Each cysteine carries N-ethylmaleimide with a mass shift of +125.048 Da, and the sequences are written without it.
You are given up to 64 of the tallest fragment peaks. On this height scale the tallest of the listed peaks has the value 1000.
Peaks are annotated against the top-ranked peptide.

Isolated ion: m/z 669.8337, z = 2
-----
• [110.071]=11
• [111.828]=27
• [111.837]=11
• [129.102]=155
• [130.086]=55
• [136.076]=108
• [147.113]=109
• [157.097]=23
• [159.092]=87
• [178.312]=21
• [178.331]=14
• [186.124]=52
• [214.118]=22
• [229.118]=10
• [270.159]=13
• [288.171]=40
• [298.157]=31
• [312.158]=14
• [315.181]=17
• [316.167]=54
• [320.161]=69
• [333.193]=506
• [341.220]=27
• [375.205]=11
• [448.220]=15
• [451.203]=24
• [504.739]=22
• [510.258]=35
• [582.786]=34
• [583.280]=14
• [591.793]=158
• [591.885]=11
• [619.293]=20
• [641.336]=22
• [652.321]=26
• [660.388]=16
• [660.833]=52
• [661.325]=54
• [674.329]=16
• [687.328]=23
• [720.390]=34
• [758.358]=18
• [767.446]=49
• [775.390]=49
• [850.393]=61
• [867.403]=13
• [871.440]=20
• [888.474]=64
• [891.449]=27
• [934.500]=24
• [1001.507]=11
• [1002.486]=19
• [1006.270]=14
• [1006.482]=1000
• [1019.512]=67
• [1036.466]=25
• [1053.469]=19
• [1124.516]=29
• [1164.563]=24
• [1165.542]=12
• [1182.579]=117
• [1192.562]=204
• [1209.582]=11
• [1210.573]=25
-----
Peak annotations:
y(1) +K	147.113
y(2) +W	333.193
y(3) +D	448.220
y(5) +GN	619.293
y(6) +R	775.390
y(7) +I	888.474
y(8) +M	1019.512
y(8)^2+	510.258
y(9) +Y	1182.579
y(9)^2+	591.793
b(2) +GV	157.097
b(3) +Y	320.161
b(4) +M	451.203
b(6) +IR	720.390
b(8) +GN	891.449
b(9) +D	1006.482
b(10) +W	1192.562
y(1)-NH3	130.086
y(2)-H2O	315.181
y(2)-NH3	316.167
y(6)-NH3	758.358
y(7)-NH3	871.440
y(8)-H2O	1001.507
y(8)-NH3	1002.486
y(9)-H2O	1164.563
y(9)-NH3	1165.542
y(9)-H2O^2+	582.786
y(9)-NH3^2+	583.280
a(2)	129.102
parent-H2O^2+	660.833
parent-NH3^2+	661.325
Imm-Y	136.076
Imm-W	159.092
Match: GVYMIRGNDWK - very strong
Mods: none
Theoretical neutral mass: 1337.6550 Da
Precursor mass error: -1.6 ppm
Matched intensity: 82%
Cleavages seen: 8 of 10
Measured neutral mass: 1337.653 Da
Termini: one end was not made by the enzyme

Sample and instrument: Species in the dataset: Yarrowia lipolytica and Rhodotorula toruloides. The sample: strain: IFO0880; material: cells; method: label-free data-dependent acquisition, Orbitrap Fusion Lumos. Protease: trypsin. The fragments were produced by HCD.